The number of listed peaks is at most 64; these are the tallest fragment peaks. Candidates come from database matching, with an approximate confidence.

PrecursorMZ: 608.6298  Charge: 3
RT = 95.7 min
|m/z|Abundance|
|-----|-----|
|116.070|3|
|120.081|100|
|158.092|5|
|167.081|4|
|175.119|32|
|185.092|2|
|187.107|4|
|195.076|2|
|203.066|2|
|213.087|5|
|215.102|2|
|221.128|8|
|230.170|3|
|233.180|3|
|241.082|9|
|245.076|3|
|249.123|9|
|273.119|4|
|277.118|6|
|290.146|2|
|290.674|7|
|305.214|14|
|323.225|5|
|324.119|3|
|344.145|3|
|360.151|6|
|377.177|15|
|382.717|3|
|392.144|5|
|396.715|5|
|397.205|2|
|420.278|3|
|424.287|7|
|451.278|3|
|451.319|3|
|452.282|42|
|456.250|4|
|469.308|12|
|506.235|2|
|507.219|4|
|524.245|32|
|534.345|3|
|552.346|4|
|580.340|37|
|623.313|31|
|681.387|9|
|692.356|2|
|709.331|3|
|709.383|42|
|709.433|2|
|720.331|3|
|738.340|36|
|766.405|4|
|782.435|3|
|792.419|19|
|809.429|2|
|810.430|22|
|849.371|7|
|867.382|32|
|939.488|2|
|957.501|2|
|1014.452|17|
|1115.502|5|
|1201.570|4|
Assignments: y1 +R 175.12, y2 +D 290.15, y3 +S 377.18, y4 +F 524.25, y5 +V 623.31, y6 +D 738.34, y7 +E 867.38, y8 +F 1014.45, y9 +T 1115.50, b1 +[TMTpro]-F 452.28, b2 +Q 580.34, b3 +E 709.38, b4 +T 810.43, b5 +F 957.50, b7 +ED 1201.57, y1-NH3 158.09, y2-NH3 273.12, y3-NH3 360.15, y4-H2O 506.24, y4-NH3 507.22, y6-H2O 720.33, y7-H2O 849.37, b3-NH3 692.36, b4-H2O 792.42, b5-H2O 939.49, a1 424.29, a2 552.35, a3 681.39, a4 782.44, internal DV-CO 187.11, internal SD 203.07, internal DV 215.10, internal TF-CO 221.13, internal ED 245.08, internal TF 249.12, internal FE 277.12, internal EDV 344.15, internal FED 392.14, immonium F 120.08, tag ion 305.21
Best hit: [TMTpro]-FQETFEDVFSDR
Confidence: 0.99
PTMs: a TMTpro tag on the N-terminus; Elemental formula: C76[13C]7H119N17[15N]2O27; Precursor error: -1.2 ppm; Matched intensity: 86%; Backbone bonds with an ion: 11 of 11; Protein match: Tartrate-resistant acid phosphatase type 5 (ACP5, P13686); Protein positions: 86-97; Organism: Homo sapiens; Precursor neutral mass: 1822.868 Da

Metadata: This one is from Homo sapiens. enzyme=trypsin. Measured on Orbitrap Exploris 480 (HCD).